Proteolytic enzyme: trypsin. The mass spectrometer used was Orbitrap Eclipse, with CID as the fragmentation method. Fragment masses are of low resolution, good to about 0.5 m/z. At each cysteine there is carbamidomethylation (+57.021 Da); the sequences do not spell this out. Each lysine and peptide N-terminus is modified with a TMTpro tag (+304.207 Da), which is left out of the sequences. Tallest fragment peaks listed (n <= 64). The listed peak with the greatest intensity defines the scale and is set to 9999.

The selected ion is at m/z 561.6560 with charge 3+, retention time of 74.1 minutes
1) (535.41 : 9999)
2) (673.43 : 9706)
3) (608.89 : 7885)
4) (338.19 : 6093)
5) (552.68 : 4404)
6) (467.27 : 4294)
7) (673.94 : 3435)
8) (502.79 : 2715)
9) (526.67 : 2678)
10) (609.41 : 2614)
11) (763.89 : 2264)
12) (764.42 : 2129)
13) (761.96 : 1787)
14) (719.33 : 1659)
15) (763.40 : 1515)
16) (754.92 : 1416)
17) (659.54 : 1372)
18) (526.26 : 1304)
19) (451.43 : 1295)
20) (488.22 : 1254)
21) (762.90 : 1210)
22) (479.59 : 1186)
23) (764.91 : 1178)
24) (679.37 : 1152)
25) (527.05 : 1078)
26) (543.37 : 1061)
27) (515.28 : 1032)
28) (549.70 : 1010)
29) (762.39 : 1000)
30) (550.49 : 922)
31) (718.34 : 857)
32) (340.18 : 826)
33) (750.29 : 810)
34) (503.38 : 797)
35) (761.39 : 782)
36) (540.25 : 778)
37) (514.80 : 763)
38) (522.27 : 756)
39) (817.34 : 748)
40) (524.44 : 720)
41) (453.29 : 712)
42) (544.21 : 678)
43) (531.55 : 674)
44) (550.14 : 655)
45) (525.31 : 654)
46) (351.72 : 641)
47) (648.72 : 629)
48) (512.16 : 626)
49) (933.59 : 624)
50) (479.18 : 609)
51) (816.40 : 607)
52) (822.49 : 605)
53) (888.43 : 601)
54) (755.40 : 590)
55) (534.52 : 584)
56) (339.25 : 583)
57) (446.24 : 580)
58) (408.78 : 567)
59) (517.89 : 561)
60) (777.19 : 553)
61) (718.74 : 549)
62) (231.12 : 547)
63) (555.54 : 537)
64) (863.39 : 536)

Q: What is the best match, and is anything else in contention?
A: RFVLIAPDEYR
Confidence: high

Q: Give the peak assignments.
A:
338.19	y2+
467.27	y3+
679.37	y5+
340.18	y5++
750.29	y6+
863.39	y7+
933.59	b5+
502.79	b6++
608.89	b8++
673.43	b9++
754.92	b10++

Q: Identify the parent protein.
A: Pyruvate dehydrogenase E1 component (aceE, A0ABY3WYQ4), residues 531 to 541 (shared; other genes: 1).

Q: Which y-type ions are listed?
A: y2, y3, y5, y6 and y7.

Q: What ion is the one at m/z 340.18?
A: m/z 340.18: y5++, the last 5 residues (PDEYR), charge 2+.